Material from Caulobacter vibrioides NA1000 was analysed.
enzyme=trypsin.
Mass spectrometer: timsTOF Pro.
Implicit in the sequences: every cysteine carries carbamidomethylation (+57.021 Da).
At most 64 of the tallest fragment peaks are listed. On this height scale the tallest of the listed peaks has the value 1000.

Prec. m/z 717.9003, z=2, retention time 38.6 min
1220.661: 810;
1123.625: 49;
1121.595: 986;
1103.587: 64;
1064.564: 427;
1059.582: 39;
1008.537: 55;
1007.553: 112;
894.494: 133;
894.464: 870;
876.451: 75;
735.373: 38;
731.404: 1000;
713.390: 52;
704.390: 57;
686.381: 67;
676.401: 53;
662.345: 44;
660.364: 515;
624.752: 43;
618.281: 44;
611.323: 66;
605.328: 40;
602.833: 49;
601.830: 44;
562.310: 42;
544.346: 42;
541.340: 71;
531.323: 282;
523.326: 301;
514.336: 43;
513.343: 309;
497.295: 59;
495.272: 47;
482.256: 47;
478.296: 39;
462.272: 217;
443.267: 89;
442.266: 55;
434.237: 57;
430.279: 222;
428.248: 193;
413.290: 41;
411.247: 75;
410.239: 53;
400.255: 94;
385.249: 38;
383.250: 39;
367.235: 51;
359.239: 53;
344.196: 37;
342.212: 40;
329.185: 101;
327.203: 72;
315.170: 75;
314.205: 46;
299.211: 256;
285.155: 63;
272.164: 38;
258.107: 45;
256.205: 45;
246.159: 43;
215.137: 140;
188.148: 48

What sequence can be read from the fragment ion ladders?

The precursor has m/z 717.9003 and charge 2+, which gives a neutral mass of 1433.786 Da.

y series, C-terminal residue first, counted from water plus a proton (19.018):
y2 246.159: +227.141 = perhaps A + R, or L/I + N, or Q + V (order unknown)
y3 359.239: +113.080 = L/I
y4 430.279: +71.040 = A
y5 531.323: +101.044 = T
y6 660.364: +129.041 = E
y7 731.404: +71.040 = A
y8 894.464: +163.060 = Y
y9 1007.553: +113.089 = L/I
y10 1064.564: +57.011 = G
y11 1121.595: +57.031 = G
y12 1220.661: +99.066 = V
The gap from the last y ion to the whole peptide (MH+) is 214.13, which corresponds to perhaps L/I + T (order unknown)

b fragments, read from the N-terminus, starting with one proton (1.007):
b2 215.137: +214.130 = perhaps L/I + T (order unknown)
b3 314.205: +99.068 = V
b 428.248: +114.043 = perhaps N, or G + G
b 541.340: +113.092 = L/I
b 704.390: +163.050 = Y

These steps get as far as [gap 214.130]VGGLYAETAL[gap 227.141], leaving the gaps open. Mass does not tell L from I, so L stands for either.

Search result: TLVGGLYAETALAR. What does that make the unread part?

TL accounts for the 214.130 gap (calc. 214.132).
AR accounts for the 227.141 gap (calc. 227.138).
The peptide's calculated mass is 1433.788 Da.

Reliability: 99%
Explained peaks: 215.137 -> b2; 246.159 -> y2; 314.205 -> b3; 327.203 -> int(LVGG); 342.212 -> y3-NH3; 359.239 -> y3; 400.255 -> a5; 410.239 -> b5-H2O; 428.248 -> b5; 430.279 -> y4; 495.272 -> y9-H2O²⁺; 523.326 -> b6-H2O; 531.323 -> y5; 541.340 -> b6; 601.830 -> y12-H2O²⁺; 660.364 -> y6; 676.401 -> a7; 686.381 -> b7-H2O; 704.390 -> b7; 713.390 -> y7-H2O; 731.404 -> y7; 876.451 -> y8-H2O; 894.464 -> y8; 1007.553 -> y9; 1064.564 -> y10; 1103.587 -> y11-H2O; 1121.595 -> y11; 1220.661 -> y12